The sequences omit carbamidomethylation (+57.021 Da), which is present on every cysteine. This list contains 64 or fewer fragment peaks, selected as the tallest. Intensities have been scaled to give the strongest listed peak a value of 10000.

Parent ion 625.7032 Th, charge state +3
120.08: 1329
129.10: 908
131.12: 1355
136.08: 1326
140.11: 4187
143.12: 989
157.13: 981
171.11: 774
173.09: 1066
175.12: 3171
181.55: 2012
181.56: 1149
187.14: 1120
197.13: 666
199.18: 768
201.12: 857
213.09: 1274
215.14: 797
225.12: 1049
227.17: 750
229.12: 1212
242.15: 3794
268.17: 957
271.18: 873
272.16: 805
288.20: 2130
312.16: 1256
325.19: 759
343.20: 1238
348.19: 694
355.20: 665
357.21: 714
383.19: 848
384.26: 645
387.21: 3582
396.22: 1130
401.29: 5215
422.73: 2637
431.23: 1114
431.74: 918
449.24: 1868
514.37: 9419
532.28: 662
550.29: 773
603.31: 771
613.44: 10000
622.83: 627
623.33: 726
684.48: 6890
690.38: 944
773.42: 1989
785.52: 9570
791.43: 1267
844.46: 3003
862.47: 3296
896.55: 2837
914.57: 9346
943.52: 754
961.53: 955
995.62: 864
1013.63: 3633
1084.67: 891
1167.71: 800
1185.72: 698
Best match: LQTYK[Propionyl]TAVETAVLLLR
Probability correct: 90%
Modified residues: propionylation on K5 | Formula: C86H147N21O25 | Precursor mass error: +0.0 ppm | Bond coverage: 13 of 15 | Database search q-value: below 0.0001 | Protein's organism: Homo sapiens | Residues whose order the peaks leave open: L1-Q2, Y4-K5
Explained peaks: 136.08 is immonium Y; 143.12 is int(AV-CO); 171.11 is int(AV); 173.09 is int(TA); 175.12 is y1+; 199.18 is int(LL-CO); 201.12 is int(VE-CO); 225.12 is b2-NH3+; 227.17 is int(LL); 229.12 is int(VE); 242.15 is b2+; 271.18 is y2-NH3+; 272.16 is int(TAV); 288.20 is y2+; 325.19 is b3-H2O+; 343.20 is b3+; 348.19 is int(YK[Propionyl]); 357.21 is int(K[Propionyl]TA); 384.26 is y3-NH3+; 387.21 is b6-H2O++; 396.22 is b6++; 401.29 is y3+; 422.73 is b7-H2O++; 431.23 is int(TYK[Propionyl]-H2O); 431.74 is b7++; 449.24 is int(TYK[Propionyl]); 514.37 is y4+; 550.29 is int(TYK[Propionyl]T); 613.44 is y5+; 622.83 is b11-H2O++; 623.33 is b11-H2O++ iso1; 684.48 is y6+; 690.38 is b5+; 773.42 is b6-H2O+; 785.52 is y7+; 791.43 is b6+; 844.46 is b7-H2O+; 862.47 is b7+; 896.55 is y8-H2O+; 914.57 is y8+; 943.52 is b8-H2O+; 961.53 is b8+; 995.62 is y9-H2O+; 1013.63 is y9+; 1084.67 is y10+; 1167.71 is y11-H2O+; 1185.72 is y11+

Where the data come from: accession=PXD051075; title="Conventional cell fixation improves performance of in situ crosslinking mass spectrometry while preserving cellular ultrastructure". Organisms in this study: Escherichia coli and Homo sapiens. Sample conditions: strain: A549; material: cells; treatment: no fixation; dose: 1 mM labeling reagent; time: 30 min labeling; medium: Ham's F-12K with 10% FBS. The proteins were cleaved with trypsin. Which instrument and fragmentation? Orbitrap Eclipse and HCD.